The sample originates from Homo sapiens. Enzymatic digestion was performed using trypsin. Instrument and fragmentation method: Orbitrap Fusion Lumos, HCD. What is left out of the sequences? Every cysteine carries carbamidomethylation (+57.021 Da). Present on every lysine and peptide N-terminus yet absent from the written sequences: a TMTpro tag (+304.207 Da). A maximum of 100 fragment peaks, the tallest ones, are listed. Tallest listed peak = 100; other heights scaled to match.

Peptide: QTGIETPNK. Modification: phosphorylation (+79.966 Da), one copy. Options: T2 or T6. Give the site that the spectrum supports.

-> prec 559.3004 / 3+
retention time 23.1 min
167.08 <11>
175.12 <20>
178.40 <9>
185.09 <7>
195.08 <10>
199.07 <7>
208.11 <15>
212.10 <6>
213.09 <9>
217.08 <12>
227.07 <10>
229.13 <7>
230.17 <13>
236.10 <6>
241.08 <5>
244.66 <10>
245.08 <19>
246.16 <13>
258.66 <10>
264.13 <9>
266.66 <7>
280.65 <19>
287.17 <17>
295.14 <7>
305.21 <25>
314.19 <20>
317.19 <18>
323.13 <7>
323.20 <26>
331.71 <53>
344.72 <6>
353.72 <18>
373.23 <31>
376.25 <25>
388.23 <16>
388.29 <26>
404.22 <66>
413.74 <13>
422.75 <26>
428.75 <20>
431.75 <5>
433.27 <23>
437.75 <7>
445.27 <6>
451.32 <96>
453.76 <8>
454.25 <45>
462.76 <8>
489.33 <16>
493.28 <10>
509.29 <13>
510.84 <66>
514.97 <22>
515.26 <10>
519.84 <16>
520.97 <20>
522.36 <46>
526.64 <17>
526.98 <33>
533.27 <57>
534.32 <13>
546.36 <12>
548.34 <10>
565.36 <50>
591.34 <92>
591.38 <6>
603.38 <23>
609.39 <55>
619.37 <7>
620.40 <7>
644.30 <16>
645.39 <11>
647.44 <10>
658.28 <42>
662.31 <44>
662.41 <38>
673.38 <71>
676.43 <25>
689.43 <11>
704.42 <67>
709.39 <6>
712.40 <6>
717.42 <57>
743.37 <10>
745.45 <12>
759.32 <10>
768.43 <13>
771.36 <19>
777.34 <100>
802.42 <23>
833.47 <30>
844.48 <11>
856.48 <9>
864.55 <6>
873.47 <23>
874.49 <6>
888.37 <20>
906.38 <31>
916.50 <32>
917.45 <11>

T6 bears the modification, and the peptide is QTGIET[+79.9663]PNK. The ion evidence from b(3) at 591.34, b(4) at 704.42 and b(5) at 833.47 matches a modified T6 and not a modification on T2.

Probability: 99%
What each peak is: [(451.32, "y(1)"), (565.36, "y(2)"), (662.41, "y(3)"), (331.71, "y(3)(2+)"), (433.27, "b(1)"), (534.32, "b(2)"), (591.34, "b(3)"), (704.42, "b(4)"), (833.47, "b(5)"), (548.34, "y(2)-17"), (645.39, "y(3)-17"), (323.20, "y(3)-17(2+)"), (745.45, "y(4)-98"), (373.23, "y(4)-98(2+)"), (874.49, "y(5)-98"), (437.75, "y(5)-98(2+)"), (916.50, "b(6)-98"), (676.43, "a(4)"), (526.64, "p-98(3+)"), (305.21, "whole tag"), (526.98, "p-98(3+) isotope")]